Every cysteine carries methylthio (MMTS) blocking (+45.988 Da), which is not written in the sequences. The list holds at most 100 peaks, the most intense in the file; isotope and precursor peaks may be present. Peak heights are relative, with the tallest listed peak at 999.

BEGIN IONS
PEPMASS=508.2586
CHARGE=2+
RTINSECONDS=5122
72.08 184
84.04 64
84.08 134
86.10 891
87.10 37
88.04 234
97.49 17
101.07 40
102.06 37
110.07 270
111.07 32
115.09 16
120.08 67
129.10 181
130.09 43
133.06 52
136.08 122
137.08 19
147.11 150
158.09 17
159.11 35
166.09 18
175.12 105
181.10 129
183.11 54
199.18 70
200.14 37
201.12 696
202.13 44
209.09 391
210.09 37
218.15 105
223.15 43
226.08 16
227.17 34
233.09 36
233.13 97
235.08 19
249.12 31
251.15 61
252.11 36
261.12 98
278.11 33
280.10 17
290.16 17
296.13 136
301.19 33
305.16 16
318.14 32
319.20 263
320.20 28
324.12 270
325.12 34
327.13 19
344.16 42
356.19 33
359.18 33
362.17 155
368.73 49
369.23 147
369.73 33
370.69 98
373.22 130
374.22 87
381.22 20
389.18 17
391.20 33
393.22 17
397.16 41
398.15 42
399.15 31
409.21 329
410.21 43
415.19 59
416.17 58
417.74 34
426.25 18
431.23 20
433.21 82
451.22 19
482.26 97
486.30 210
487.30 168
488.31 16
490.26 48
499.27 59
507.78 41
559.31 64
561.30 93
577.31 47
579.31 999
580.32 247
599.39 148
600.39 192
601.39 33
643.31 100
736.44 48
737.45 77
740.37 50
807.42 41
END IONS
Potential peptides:
1) [Gln->pyro-Glu]-QPDIPYTAK | 0.99
Modified residues: cyclisation to pyroglutamate on the N-terminus | Precursor error: +0.4 ppm | From protein: Ribose-phosphate pyrophosphokinase 5 (PRS5, Q12265) | Organism: Saccharomyces cerevisiae | Observed mass: 1014.503 Da
What each peak is: a1 = 84.04, imm. K-NH3 = 84.08, imm. L/I = 86.10, imm. L/I 13C = 87.10, imm. D = 88.04, imm. Q = 101.07, y1-H2O = 129.10, y1-NH3 = 130.09, imm. Y = 136.08, imm. Y 13C = 137.08, y1 = 147.11, a2 = 181.10, y2-H2O = 200.14, y2-NH3 = 201.12, y2-NH3 13C = 202.13, b2 = 209.09, b2 13C = 210.09, y2 = 218.15, internal PY-CO = 233.13, internal PY = 261.12, y5²⁺ = 290.16, y3-H2O = 301.19, y3 = 319.20, y3 13C = 320.20, b3 = 324.12, b3 13C = 325.12, internal PYT-H2O = 344.16, internal PYT = 362.17, internal PYTA = 433.21, y4 = 482.26, y5-H2O = 561.30, y5 = 579.31, y5 13C = 580.32, y7 = 807.42

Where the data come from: The sample was prepared from Saccharomyces cerevisiae. Sample conditions: material: whole cell lysate, affinity pulldown eluate; medium: YPD; time: mid-exponential phase. Digestion was done with trypsin. Mass spectrometer: Q Exactive.